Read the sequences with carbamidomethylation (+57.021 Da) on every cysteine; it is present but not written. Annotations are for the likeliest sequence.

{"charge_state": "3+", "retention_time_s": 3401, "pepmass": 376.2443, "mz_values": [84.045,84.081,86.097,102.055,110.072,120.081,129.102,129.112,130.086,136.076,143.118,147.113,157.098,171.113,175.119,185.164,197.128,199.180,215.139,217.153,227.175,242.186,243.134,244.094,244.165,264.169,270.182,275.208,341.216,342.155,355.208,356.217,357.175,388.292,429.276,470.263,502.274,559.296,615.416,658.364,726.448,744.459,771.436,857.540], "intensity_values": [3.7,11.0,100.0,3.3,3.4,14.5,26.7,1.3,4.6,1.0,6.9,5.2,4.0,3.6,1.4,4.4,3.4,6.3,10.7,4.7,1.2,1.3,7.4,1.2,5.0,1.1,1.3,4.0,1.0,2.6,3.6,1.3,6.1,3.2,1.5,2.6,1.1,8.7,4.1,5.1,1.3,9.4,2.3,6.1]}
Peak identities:
E-H2O immonium: 84.045
K-NH3 immonium: 84.081
L/I immonium: 86.097
E immonium: 102.055
y1-H2O: 129.102
y1-NH3: 130.086
a2: 143.118
y1: 147.113
GV internal: 157.098
b2: 171.113
LL-CO internal: 199.180
IE-CO internal: 215.139
LL internal: 227.175
a3: 242.186
IE internal: 243.134
EN internal: 244.094
b3: 270.182
y2: 275.208
NLL internal: 341.216
IEN internal: 357.175
y3: 388.292
y7 2+: 429.276
IENL internal: 470.263
y5: 615.416
y6-H2O: 726.448
y6: 744.459
y7: 857.540
Candidate peptides:
1. IGVIENLLKK (0.99)
Molecular formula: C52H95N13O14
Calculated monoisotopic mass: 1125.7121 Da
Error: -1.0 ppm
From protein: Phosphoglycerate kinase (pgk, Q8DVV2)
Location: 209-218
Precursor neutral mass: 1125.711 Da

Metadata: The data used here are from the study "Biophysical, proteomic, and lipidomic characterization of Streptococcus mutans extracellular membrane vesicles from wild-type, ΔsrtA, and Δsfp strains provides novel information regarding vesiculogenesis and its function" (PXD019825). The biological source of the sample is Streptococcus mutans serotype C. Recorded for this sample: material: cytoplasmic membrane; medium: Terleckyj defined medium; genotype: srtA deletion. The digestion used trypsin. Instrument | Q Exactive HF.